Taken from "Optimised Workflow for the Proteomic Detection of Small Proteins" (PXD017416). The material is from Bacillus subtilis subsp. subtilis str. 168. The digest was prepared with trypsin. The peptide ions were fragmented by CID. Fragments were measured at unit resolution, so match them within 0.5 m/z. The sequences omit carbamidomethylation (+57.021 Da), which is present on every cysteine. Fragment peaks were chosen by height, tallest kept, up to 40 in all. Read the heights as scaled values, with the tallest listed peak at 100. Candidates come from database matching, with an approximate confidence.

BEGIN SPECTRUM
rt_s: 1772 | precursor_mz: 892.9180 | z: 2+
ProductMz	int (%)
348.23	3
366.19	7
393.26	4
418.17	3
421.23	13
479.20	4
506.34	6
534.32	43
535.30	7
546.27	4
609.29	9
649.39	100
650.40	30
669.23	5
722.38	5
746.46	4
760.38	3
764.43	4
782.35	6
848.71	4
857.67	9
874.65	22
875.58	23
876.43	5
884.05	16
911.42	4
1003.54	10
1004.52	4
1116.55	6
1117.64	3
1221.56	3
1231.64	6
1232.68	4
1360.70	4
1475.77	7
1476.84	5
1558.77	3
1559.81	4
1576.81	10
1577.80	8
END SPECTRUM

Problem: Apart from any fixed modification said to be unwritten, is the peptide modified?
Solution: No, there is none to report.

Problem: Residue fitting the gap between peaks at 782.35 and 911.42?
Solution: Observed 129.07, residue mass 129.04, matched to glutamate (E).

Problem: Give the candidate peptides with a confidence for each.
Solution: AHTDEDIENTIQAAEK
Certainty: 0.99

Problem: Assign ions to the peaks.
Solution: 418.17 = y4, 546.27 = y5, 669.23 = b6, 760.38 = y7, 764.43 = b7-H2O, 782.35 = b7, 857.67 = y15(2+), 874.65 = y8, 884.05 = prec-H2O(2+), 911.42 = b8, 1003.54 = y9, 1004.52 = y9+i, 1116.55 = y10, 1117.64 = y10+i, 1221.56 = b11-H2O, 1231.64 = y11, 1232.68 = y11+i, 1360.70 = y12, 1475.77 = y13, 1476.84 = y13+i, 1558.77 = y14-H2O, 1559.81 = y14-NH3, 1576.81 = y14, 1577.80 = y14+i

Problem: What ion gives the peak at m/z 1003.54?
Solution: m/z 1003.54 is y9: the last 9 residues (ENTIQAAEK), charge 1+.

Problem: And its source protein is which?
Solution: Glutamate-1-semialdehyde 2,1-aminomutase (hemL, P30949), residues 407 to 422.